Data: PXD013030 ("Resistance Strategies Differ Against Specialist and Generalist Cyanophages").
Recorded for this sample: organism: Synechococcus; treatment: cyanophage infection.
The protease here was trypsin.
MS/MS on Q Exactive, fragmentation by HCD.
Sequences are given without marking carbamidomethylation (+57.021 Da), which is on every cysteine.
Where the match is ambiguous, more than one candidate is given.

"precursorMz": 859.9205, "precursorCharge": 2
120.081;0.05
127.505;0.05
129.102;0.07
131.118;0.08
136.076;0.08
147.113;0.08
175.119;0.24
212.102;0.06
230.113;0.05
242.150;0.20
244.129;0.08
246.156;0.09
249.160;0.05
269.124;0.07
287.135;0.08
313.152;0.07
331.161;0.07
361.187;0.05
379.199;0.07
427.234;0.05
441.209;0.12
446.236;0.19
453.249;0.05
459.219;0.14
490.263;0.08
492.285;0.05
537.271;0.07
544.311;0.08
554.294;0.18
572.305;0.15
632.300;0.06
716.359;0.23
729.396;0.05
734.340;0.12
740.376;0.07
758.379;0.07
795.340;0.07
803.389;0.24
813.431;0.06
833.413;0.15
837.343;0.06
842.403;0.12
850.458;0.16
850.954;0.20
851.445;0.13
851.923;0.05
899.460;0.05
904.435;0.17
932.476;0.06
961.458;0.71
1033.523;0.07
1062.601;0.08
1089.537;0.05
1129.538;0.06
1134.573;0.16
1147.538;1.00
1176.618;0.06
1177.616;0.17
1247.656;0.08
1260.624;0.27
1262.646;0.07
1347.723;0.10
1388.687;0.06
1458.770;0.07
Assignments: {"175.119": "y1 +R", "490.263": "y4 +SID", "716.359": "y6 +PE", "803.389": "y7 +S", "904.435": "y8 +T", "961.458": "y9 +G", "1147.538": "y10 +W", "1260.624": "y11 +I", "1388.687": "y12 +Q", "230.113": "b3 +ATG", "331.161": "b4 +T", "459.219": "b5 +Q", "572.305": "b6 +I", "758.379": "b7 +W", "1129.538": "y10-H2O", "212.102": "b3-H2O", "313.152": "b4-H2O", "441.209": "b5-H2O", "554.294": "b6-H2O", "740.376": "b7-H2O", "544.311": "a6", "242.150": "internal QI", "269.124": "internal GTQ-H2O", "287.135": "internal GTQ"}
Likeliest peptide: ATGTQIWGTSPESIDR
Match probability: 0.99
Modified residues: none
Monoisotopic mass: 1717.8271 Da
Precursor error: -0.4 ppm
Explained intensity: 57%
Backbone bonds with an ion: 10 of 15
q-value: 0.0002
Observed mass: 1717.826 Da
Order taken from the database: A1-G3, P11-E12, S13-D15